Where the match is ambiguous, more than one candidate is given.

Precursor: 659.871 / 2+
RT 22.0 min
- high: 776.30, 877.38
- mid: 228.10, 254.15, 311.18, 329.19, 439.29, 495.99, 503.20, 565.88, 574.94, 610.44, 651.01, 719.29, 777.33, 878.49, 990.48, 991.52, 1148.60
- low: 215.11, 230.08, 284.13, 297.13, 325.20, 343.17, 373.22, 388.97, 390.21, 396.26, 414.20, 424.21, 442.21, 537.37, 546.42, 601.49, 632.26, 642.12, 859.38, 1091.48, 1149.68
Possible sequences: {"VAGTITGSEISKR": "99%"}
Formula: C55H99N17O20; Matched intensity: 87%; Bond coverage: 10 of 12; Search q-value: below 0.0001; Taxon: Bacillus subtilis; Order not fixed by the main ion series: S11-R13
Peak assignments:
* 390.21 = y3+
* 503.20 = y4+
* 632.26 = y5+
* 719.29 = y6+
* 776.30 = y7+
* 877.38 = y8+
* 439.29 = y8++
* 990.48 = y9+
* 495.99 = y9++
* 1091.48 = y10+
* 546.42 = y10++
* 1148.60 = y11+
* 574.94 = y11++
* 610.44 = y12++
* 228.10 = b3+
* 329.19 = b4+
* 442.21 = b5+
* 373.22 = y3-NH3+
* 859.38 = y8-H2O+
* 537.37 = y10-H2O++
* 565.88 = y11-H2O++
* 601.49 = y12-H2O++
* 311.18 = b4-H2O+
* 424.21 = b5-H2O+
* 414.20 = a5+
* 651.01 = precursor-H2O++
* 777.33 = y7+ iso1
* 878.49 = y8+ iso1
* 991.52 = y9+ iso1
* 1149.68 = y11+ iso1

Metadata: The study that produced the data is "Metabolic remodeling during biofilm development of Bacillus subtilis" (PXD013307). Sampled organism(s): Bacillus subtilis subsp. subtilis NCIB 3610 = ATCC 6051 = DSM 10. Recorded for this sample: strain: NCIB 3610; material: pellicle biofilm cells; time: 32 h. The protease used was trypsin. Tandem mass spectra were obtained by HCD. MS2 resolution: low (0.5 m/z tolerance).